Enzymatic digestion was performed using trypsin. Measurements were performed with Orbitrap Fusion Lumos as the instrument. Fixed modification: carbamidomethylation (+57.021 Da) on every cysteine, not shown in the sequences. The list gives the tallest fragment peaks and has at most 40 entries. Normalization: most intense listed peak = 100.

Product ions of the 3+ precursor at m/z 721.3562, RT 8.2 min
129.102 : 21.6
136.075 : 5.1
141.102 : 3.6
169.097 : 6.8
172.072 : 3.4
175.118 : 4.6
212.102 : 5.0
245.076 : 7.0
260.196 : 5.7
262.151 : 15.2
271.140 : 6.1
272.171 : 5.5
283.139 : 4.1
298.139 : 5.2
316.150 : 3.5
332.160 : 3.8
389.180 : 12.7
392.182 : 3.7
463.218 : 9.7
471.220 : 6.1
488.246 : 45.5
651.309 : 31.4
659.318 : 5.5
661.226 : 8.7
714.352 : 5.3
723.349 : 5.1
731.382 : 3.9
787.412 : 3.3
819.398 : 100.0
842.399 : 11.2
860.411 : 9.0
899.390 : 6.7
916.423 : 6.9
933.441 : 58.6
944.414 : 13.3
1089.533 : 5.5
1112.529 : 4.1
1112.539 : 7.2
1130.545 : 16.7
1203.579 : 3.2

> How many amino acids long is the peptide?
Peptide length = 19 residues.

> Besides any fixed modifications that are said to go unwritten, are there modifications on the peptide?
No reportable modification.

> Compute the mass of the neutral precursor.
That works out to 2161.047 Da: (m/z − 1.00728) × 3.

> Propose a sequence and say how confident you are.
EDVKPYQVNGVNPAYPESR (prob. 99%)

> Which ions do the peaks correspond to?
y1 175.118, y2 262.151, y4 488.246, y5 651.309, y7 819.398, y8 933.441, y10 1089.533, y11 1203.579, b2 245.076, b7 860.411, b10 1130.545, y4-17 471.220, b7-18 842.399, b10-18 1112.539, a3 316.150, internal-PA-28 141.102, internal-PA 169.097, internal-NG 172.072, internal-NP 212.102, internal-VNG 271.140, internal-NPA 283.139, internal-PAY 332.160, internal-PYQ 389.180, internal-PYQVNG 659.318, imm. Y 136.075

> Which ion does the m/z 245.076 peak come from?
Ion: b2. m/z: 245.076. Corresponds to the first 2 residues (ED), charge 1+.

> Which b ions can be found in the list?
b2, b7 and b10.

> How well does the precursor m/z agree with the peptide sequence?
Since the calculated m/z is 721.3553, the error works out to +1.3 ppm.